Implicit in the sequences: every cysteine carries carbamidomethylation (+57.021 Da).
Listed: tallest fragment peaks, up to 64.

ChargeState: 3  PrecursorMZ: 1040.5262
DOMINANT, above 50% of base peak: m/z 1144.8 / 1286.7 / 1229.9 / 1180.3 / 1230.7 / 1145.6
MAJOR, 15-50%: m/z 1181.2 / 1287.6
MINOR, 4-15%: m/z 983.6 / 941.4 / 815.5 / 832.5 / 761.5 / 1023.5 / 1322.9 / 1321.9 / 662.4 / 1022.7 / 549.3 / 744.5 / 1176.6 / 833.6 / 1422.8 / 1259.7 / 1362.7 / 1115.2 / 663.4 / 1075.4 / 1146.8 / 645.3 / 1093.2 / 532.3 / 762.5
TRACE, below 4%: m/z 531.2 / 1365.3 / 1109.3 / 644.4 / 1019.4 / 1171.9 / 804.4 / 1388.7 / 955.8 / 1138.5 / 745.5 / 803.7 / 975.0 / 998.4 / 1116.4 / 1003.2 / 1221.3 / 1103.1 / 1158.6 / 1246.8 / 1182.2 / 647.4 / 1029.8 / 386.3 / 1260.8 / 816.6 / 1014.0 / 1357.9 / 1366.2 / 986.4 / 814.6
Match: YINSAIVAPDAFDIINVEADKQLSNDQR 90%
Mods: none
Formula: C136H215N37O47
Calculated mass: 3118.5571 Da
Precursor mass error: -0.1 ppm
Share of listed intensity explained: 55%
Backbone bonds with an ion: 7 of 27
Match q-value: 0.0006
Neutral mass: 3118.557 Da
Order not shown by the fragments: Y1-N3, P9-A11, F12-R28
Peaks accounted for: 1144.8 y20²⁺, 1286.7 y23²⁺, 1229.9 y22²⁺, 1180.3 y21²⁺, 815.5 y14²⁺ or b8-NH3, 832.5 b8, 761.5 b7, 1321.9 y24²⁺, 662.4 b6, 549.3 b5, 744.5 b7-NH3, 833.6 b8 isotope, 762.5 b7 isotope, 1365.3 y25²⁺, 644.4 b6-H2O, 745.5 b7-NH3 isotope, 1003.2 y17²⁺

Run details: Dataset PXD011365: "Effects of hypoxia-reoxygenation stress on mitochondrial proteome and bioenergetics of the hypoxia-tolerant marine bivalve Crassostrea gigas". Species sampled: Magallana gigas. Sample details: material: gill mitochondria; extract: phosphoprotein-enriched mitochondrial proteins. Digestion of the proteins employed trypsin. The fragment scans are low resolution (about ±0.5 m/z).